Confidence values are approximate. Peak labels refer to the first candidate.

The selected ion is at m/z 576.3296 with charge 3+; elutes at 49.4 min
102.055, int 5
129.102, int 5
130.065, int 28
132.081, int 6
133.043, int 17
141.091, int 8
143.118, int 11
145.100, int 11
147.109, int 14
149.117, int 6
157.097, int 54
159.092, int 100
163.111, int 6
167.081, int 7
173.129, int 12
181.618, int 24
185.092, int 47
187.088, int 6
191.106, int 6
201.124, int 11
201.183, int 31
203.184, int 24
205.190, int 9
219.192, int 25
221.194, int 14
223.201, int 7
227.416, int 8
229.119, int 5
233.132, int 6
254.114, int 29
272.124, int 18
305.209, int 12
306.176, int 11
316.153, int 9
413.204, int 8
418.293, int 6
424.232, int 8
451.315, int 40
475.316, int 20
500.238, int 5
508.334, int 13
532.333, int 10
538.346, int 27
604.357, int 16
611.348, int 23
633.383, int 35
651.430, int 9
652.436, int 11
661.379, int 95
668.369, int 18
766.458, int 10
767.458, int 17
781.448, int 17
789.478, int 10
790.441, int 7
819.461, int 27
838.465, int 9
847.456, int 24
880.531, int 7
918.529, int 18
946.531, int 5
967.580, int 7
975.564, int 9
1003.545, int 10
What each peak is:
y(1) 451.32
y(2) 611.35
y(2)(2+) 306.18
y(4) 781.45
b(1) 418.29
b(2) 475.32
b(3) 661.38
b(4) 847.46
b(5) 946.53
b(6) 1003.55
a(3) 633.38
a(4) 819.46
a(5) 918.53
imm(C(cam)) 133.04
imm(W) 159.09
whole tag 305.21
Assignment: [iTRAQ8plex]-LGE[Carbamidomethyl]WVGLC[Carbamidomethyl]K[iTRAQ8plex]
Probability correct: 75%
Alternative assignments: something unlisted [25%]

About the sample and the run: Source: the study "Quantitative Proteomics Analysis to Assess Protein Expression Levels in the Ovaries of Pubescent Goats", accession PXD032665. The sample was sourced from Capra hircus. Sample details: strain: Anhui white goat; material: ovary; itraq mix: prepubertal and pubertal ovaries. Peptides were produced with trypsin as the protease. The measurements were made on Q Exactive HF.